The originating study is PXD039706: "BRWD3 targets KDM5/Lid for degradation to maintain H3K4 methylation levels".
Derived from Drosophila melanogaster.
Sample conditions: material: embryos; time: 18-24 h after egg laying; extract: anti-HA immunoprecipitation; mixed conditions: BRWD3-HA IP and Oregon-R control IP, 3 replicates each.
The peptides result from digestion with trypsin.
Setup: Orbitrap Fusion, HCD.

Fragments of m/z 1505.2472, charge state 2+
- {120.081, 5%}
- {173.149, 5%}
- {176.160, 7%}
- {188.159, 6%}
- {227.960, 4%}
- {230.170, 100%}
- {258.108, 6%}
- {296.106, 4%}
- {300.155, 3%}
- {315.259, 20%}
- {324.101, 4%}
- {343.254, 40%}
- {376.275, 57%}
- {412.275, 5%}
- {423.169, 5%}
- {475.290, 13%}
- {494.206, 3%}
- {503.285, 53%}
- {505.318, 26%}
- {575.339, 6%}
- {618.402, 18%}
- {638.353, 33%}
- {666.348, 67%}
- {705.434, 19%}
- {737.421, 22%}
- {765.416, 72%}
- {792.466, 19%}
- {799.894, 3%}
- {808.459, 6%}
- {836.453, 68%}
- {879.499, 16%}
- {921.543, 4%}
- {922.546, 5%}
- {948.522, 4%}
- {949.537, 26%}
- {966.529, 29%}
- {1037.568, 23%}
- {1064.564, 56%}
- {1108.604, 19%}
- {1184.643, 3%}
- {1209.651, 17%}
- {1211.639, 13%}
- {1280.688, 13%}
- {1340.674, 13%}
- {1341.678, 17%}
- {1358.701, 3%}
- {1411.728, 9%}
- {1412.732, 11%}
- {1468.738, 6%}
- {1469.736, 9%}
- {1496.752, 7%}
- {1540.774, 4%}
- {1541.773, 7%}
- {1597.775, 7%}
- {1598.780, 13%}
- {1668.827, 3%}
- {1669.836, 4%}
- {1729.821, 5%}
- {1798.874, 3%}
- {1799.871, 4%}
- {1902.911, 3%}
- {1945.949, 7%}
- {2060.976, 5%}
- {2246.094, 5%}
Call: (tmt)-LC(cam)YVALDFEQ(deam)EMATAASSSSLEK(tmt)
Match probability: 0.85
Other possibilities: (tmt)-LC(cam)YVALDFEQEMATAASSSSLEK(tmt) picked at isotope +1 - 0.10
Deamidation and a 13C precursor both add about 1 Da.
Calculated mass: 3008.4764 Da | Mass error: +1.1 ppm | Cleavages seen: 22 of 22 | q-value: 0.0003 | Neutral mass: 3008.480 Da | Order taken from the database: none
What each peak is for the first candidate:
| m/z | ion |
|---|---|
| 376.275 | y1 |
| 505.318 | y2 |
| 618.402 | y3 |
| 705.434 | y4 |
| 792.466 | y5 |
| 879.499 | y6 |
| 966.529 | y7 |
| 1037.568 | y8 |
| 1108.604 | y9 |
| 1209.651 | y10 |
| 1280.688 | y11 |
| 1411.728 | y12 |
| 1540.774 | y13 |
| 343.254 | b1 |
| 503.285 | b2 |
| 666.348 | b3 |
| 765.416 | b4 |
| 836.453 | b5 |
| 949.537 | b6 |
| 1064.564 | b7 |
| 1211.639 | b8 |
| 1340.674 | b9 |
| 948.522 | y7-H2O |
| 315.259 | a1 |
| 475.290 | a2 |
| 638.353 | a3 |
| 737.421 | a4 |
| 808.459 | a5 |
| 921.543 | a6 |
| 296.106 | internal-C(cam)Y-CO |
| 300.155 | internal-ALD |
| 324.101 | internal-C(cam)Y |
| 423.169 | internal-C(cam)YV |
| 494.206 | internal-C(cam)YVA |
| 120.081 | immonium F |
| 230.170 | whole tag |
| 922.546 | a6 iso1 |
| 1341.678 | b9 iso1 |
| 1412.732 | y12 iso1 |